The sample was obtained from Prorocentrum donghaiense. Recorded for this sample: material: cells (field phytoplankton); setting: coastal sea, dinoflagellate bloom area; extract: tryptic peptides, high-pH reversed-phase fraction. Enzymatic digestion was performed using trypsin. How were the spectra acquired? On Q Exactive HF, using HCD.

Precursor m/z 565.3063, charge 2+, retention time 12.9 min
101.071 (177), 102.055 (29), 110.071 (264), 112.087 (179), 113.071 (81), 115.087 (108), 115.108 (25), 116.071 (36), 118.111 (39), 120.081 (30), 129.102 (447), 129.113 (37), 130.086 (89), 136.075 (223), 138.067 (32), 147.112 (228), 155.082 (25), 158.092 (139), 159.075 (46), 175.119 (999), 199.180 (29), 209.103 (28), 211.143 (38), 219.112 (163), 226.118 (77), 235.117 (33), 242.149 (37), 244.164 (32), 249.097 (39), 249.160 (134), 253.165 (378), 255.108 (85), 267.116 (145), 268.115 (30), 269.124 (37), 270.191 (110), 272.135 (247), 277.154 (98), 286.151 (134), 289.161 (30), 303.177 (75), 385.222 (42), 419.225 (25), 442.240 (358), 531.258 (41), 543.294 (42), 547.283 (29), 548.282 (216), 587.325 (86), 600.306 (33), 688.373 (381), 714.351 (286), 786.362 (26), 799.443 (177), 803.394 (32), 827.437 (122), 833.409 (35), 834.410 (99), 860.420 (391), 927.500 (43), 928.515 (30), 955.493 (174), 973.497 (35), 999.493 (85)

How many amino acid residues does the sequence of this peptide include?
Its length is 10 residues.

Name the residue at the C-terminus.
Arginine [R].

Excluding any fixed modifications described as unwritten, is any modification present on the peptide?
No, none.

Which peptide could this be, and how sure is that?
LRGDTGNIQR - high

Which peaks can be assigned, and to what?
101.071 is imm(Q), 112.087 is imm(R-NH3), 129.113 is imm(R), 158.092 is y1-NH3+, 159.075 is int. TG, 175.119 is y1+, 242.149 is int. IQ, 253.165 is b2-NH3+, 270.191 is b2+, 286.151 is y2-NH3+, 303.177 is y2+, 442.240 is b4+, 587.325 is y5+, 600.306 is b6+, 688.373 is y6+, 714.351 is b7+, 799.443 is a8+, 803.394 is y7+, 827.437 is b8+, 860.420 is y8+, 927.500 is a9+, 955.493 is b9+, 999.493 is y9-NH3+

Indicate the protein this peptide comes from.
Phospholipid scramblase (PCOR1329_LOCUS28332, A0ABN9SBJ3, Prorocentrum cordatum), residues 261 to 270 (shared; other genes: 1).